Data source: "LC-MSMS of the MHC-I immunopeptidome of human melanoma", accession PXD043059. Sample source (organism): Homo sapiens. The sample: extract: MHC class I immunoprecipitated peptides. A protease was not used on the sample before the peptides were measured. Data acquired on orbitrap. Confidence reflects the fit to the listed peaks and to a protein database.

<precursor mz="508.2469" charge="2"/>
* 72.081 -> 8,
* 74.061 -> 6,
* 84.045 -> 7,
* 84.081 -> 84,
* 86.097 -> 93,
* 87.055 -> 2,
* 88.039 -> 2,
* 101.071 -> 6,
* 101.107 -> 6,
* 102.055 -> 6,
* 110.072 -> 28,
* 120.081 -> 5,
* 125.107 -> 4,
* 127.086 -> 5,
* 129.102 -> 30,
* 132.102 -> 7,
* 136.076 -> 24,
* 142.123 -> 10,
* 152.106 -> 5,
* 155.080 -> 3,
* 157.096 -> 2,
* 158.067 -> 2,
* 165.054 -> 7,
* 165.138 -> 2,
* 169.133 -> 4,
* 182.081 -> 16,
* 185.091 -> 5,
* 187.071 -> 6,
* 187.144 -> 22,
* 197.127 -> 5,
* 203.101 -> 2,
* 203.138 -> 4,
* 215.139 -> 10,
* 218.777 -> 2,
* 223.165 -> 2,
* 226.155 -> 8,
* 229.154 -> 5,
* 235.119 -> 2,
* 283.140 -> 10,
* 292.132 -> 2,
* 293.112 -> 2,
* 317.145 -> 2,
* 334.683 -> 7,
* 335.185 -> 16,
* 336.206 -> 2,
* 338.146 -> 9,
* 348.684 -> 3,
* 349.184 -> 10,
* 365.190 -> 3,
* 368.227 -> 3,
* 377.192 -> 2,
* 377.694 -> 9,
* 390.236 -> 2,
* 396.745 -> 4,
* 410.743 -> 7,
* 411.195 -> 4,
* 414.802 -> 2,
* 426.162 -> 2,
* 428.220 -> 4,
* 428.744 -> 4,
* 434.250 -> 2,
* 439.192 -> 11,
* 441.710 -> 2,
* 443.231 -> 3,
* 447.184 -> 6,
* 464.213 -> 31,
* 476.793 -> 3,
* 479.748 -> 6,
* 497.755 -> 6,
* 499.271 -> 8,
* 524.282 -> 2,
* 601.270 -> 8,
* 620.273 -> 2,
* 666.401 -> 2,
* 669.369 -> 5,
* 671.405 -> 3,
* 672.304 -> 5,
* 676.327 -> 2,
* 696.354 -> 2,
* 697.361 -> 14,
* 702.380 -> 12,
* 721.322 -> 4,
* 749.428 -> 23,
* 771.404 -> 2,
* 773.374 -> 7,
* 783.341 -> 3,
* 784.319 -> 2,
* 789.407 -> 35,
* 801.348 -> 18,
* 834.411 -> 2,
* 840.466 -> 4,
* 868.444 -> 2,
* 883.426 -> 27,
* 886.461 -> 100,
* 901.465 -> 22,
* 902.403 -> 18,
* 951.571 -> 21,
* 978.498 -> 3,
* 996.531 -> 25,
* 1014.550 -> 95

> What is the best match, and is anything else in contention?
1. LTEAHPGQY, 99%

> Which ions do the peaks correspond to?
74.061: T immonium, 84.045: E-H2O immonium, 86.097: L/I immonium, 101.071: Q immonium, 102.055: E immonium, 110.072: H immonium, 136.076: Y immonium, 182.081: y1, 187.144: a2, 197.127: b2-H2O, 215.139: b2, 283.140: int(PGQ), 293.112: y2-NH3, 338.146: int(EAH), 439.192: int(TEAH), 447.184: y4-NH3, 464.213: y4, 601.270: y5, 672.304: y6, 783.341: y7-H2O, 784.319: y7-NH3, 801.348: y7, 834.411: b8, 902.403: y8

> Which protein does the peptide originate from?
Chimeric ERCC6-PGBD3 protein (ERCC6, P0DP91), residues 807 to 815 (other genes whose proteins hold it: 1).

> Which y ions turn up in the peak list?
y1, y4, y5, y6, y7 and y8.